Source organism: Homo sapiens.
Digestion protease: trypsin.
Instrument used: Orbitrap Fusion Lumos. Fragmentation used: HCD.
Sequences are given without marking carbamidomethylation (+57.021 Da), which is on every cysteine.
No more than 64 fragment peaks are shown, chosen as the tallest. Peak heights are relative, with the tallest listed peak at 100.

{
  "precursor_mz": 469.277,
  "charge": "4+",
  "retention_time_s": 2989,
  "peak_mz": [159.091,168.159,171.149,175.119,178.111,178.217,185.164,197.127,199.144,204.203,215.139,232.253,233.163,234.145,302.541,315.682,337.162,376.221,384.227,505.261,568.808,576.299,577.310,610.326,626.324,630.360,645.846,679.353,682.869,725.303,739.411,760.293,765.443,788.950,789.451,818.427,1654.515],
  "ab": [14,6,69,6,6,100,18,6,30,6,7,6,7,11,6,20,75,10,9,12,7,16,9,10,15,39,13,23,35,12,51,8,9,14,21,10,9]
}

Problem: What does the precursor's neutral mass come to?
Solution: Mass (neutral) 1873.079 Da, computed as (m/z − 1.00728) × 4.

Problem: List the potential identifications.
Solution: VVVVILDK(gg)EHRPVEK
Match probability: 95%
Alternatives: -

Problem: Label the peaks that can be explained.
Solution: 171.15: a2, 199.14: b2, 568.81: y8(2+), 626.32: y9(2+), 682.87: y10(2+), 739.41: y11(2+), 765.44: y6, 788.95: y12(2+), 789.45: y12(2+)+i

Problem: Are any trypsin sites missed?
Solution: The peptide contains none.

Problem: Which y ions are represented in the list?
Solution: y6, y8, y9, y10, y11 and y12.